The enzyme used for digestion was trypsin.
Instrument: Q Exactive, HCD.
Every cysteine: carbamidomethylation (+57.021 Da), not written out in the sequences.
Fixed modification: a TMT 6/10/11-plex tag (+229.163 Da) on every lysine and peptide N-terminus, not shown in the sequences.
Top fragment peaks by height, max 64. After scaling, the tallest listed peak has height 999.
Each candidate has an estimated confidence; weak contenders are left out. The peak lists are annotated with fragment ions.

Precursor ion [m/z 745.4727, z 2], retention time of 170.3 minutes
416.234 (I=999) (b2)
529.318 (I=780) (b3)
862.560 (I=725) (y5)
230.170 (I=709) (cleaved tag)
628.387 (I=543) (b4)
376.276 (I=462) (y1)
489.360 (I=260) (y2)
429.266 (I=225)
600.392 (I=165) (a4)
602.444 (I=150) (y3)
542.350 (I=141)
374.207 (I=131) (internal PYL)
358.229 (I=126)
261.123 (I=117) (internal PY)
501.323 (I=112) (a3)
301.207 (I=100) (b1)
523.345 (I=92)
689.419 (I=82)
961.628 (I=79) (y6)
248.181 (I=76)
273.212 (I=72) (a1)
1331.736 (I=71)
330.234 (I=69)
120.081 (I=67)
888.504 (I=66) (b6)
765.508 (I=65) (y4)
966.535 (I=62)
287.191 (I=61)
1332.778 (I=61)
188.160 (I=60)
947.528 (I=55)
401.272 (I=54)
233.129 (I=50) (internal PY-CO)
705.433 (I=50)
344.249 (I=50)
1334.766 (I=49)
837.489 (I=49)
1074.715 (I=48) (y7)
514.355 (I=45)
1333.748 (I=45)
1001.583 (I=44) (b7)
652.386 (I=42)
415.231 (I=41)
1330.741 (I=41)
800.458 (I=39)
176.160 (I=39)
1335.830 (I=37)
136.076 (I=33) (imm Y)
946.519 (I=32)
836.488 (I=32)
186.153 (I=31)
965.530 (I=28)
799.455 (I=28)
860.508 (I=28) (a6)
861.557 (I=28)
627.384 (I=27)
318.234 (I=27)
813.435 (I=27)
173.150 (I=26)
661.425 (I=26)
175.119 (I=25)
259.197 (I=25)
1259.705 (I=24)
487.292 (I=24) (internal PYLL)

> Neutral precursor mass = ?
Multiplying (m/z − 1.00728) by 2 gives a neutral mass of 1488.931 Da.

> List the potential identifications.
ADLVPYLLK, 99%

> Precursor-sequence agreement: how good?
The theoretical value, m/z 745.4733, yields a relative error of -0.9 ppm.

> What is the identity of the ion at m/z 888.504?
For m/z 888.504, the assignment is b6: the first 6 residues (ADLVPY), charge 1+.